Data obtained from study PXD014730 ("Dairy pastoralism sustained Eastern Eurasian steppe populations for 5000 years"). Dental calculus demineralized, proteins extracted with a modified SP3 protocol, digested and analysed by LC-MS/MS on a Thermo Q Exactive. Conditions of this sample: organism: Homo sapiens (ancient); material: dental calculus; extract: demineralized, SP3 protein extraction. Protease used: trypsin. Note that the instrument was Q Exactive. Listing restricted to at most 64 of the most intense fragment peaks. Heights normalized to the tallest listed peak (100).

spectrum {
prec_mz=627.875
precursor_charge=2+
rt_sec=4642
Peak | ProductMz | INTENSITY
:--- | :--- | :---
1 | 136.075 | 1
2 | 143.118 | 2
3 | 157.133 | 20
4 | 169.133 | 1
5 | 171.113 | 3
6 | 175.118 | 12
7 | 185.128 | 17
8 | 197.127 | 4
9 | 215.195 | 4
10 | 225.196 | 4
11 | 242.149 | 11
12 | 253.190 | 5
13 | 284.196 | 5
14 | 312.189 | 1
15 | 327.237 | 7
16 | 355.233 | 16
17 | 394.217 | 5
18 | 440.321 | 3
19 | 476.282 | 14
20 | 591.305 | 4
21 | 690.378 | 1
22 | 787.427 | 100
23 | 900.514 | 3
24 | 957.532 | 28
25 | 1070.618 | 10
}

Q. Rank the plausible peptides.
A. ALLGLPVDTSLR
Match confidence: near certain

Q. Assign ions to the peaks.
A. 787.427 y7, 957.532 y9, 157.133 a2, 185.128 b2, 355.233 b4, 476.282 y4, 175.118 y1, 1070.618 y10, 327.237 a4, 394.217 y7++, 284.196 LLG internal, 197.127 PV internal, 591.305 y5, 900.514 y8, 171.113 LG internal, 143.118 LG-CO internal, 169.133 PV-CO internal, 690.378 y6

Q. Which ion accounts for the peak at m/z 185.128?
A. The ion observed at m/z 185.128 is b2. It represents the first 2 residues (AL), charge 1+.